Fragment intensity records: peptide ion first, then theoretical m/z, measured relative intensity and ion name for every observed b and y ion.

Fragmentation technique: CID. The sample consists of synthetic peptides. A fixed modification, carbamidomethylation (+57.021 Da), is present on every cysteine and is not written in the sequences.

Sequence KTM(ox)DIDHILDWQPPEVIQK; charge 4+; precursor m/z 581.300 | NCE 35
189.096;1 b3^2
230.150;2 b2
244.166;2 y4^2
275.171;3 y2
286.466;2 b7^3
303.152;2 b5^2
324.160;3 b8^3
357.213;13 y6^2
377.185;3 b3
388.255;8 y3
400.197;2 b10^3
405.740;583 y7^2
429.195;4 b7^2
462.224;127 b11^3
469.769;10 y8^2
487.324;18 y4
492.212;18 b4
504.910;283 b12^3
534.959;22 y13^3
537.261;64 b13^3
542.279;49 b9^2
599.792;163 b10^2
605.296;4 b5
616.366;24 y5
620.322;7 y10^2
645.649;9 b16^3
649.339;6 y16^3
676.864;21 y11^2
683.343;28 b17^3
692.832;254 b11^2
698.351;21 y17^3
713.419;157 y6
720.323;15 b6
726.030;47 b18^3
732.033;20 y18^3
733.406;8 y12^2
756.861;999 b12^2
805.388;10 b13^2
810.472;490 y7
857.382;2 b7
859.449;4 y14^2
915.991;1 y15^2
918.435;7 b15^2
938.531;2 y8
967.969;5 b16^2
970.466;2 b8
973.505;3 y16^2
1024.511;3 b17^2
1083.550;1 b9
1198.577;3 b10
1384.657;1 b11

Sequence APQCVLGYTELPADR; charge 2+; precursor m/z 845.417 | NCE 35
290.146;7 y2
297.156;23 b3
361.183;9 y3
457.186;51 b4
458.236;827 y4
482.740;1 y8^2
511.251;14 y9^2
556.255;154 b5
567.793;6 y10^2
571.320;285 y5
617.327;3 y11^2
669.339;299 b6
697.343;4 y12^2
700.362;140 y6
726.360;108 b7
801.410;525 y7
809.898;185 y14^2
889.424;218 b8
964.473;296 y8
990.471;59 b9
1021.495;999 y9
1119.514;135 b10
1134.579;681 y10
1232.598;510 b11
1233.647;268 y11
1329.651;12 b12
1393.678;142 y12
1400.688;20 b13
1515.715;55 b14
1521.737;39 y13

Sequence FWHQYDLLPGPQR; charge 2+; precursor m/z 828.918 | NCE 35
303.178;1 y2
334.155;8 b2
334.198;8 y6^2
400.230;11 y3
439.185;2 b6^2
448.253;2 y8^2
457.252;31 y4
471.214;104 b3
552.269;2 b8^2
554.305;999 y5
593.814;18 y10^2
599.273;77 b4
629.306;2 b10^2
662.344;750 y11^2
667.389;175 y6
677.833;3 b11^2
741.862;3 b12^2
755.383;33 y12^2
762.336;81 b5
780.473;169 y7
877.363;109 b6
895.500;141 y8
990.447;162 b7
1058.563;316 y9
1103.531;708 b8
1186.621;222 y10
1200.584;21 b9
1257.605;14 b10
1323.680;45 y11
1354.658;1 b11
1482.716;14 b12
1509.760;1 y12

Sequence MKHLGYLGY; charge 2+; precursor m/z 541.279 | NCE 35
182.081;285 y1
239.103;541 y2
260.143;254 b2
284.157;2 b5^2
352.187;340 y3
365.689;27 b6^2
397.202;88 b3
422.231;425 b7^2
450.742;574 b8^2
475.758;107 y8^2
510.286;999 b4
515.250;103 y4
567.307;164 b5
572.271;265 y5
685.356;177 y6
730.370;458 b6
822.414;577 y7
843.455;843 b7
900.476;273 b8
950.509;126 y8